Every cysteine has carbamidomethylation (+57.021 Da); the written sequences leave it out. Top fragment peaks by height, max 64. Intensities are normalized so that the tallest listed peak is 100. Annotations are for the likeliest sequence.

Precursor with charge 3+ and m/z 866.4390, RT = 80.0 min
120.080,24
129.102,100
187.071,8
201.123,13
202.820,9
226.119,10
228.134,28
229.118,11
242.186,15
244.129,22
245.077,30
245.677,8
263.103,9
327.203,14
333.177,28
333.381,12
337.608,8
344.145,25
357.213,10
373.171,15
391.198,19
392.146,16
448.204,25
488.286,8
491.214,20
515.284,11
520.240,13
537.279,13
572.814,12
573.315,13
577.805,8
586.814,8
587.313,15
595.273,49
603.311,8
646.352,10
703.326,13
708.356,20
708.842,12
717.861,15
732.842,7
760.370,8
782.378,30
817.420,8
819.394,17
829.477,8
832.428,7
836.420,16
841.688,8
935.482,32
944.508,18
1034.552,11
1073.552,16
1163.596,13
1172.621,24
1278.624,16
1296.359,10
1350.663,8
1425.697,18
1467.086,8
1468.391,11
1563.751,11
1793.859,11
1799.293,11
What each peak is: 333.177 = y3, 448.204 = y4, 595.273 = y5, 708.356 = y6, 836.420 = y7, 935.482 = y8, 1034.552 = y9, 1163.596 = y10, 1278.624 = y11, 1425.697 = y12, 242.186 = b2, 357.213 = b3, 515.284 = b5, 829.477 = b8, 944.508 = b9, 1073.552 = b10, 537.279 = b10²⁺, 1172.621 = b11, 586.814 = b11²⁺, 717.861 = b13²⁺, 1563.751 = b14, 782.378 = b14²⁺, 187.071 = y2-H2O, 819.394 = y7-NH3, 577.805 = b11-H2O²⁺, 201.123 = int(ID-CO), 228.134 = int(VQ), 229.118 = int(ID), 244.129 = int(DK), 245.077 = int(DE), 263.103 = int(FD), 327.203 = int(VVQ), 344.145 = int(VDE), 373.171 = int(DKE), 391.198 = int(FDK), 392.146 = int(FDE), 488.286 = int(VQIF), 491.214 = int(DEVF), 520.240 = int(FDKE), 120.080 = F immonium
Peptide matches:
1. KIDASKSVDEVFDEVVQIFDKEG (0.99)
Modifications: none; Monoisotopic mass: 2596.2908 Da; Explained intensity: 68%; Source protein: UMP-CMP kinase (CMPK1, P30085); Residues: 174-196; Measured neutral mass: 2596.295 Da; Order not shown by the fragments: K1-I2, A4-S5, K6-V8, K21-G23

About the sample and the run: In terms of species, the sample is from Homo sapiens. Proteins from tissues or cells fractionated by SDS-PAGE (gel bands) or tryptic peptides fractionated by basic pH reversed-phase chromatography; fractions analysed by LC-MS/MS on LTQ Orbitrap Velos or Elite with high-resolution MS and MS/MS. Recorded for this sample: clinical group: histologically normal; time: fetal; material: ovary; extract: basic reversed-phase peptide fractionation; method: basic reversed-phase fractionation, LTQ Orbitrap Elite; fraction: 19. Note that fragmentation was by HCD.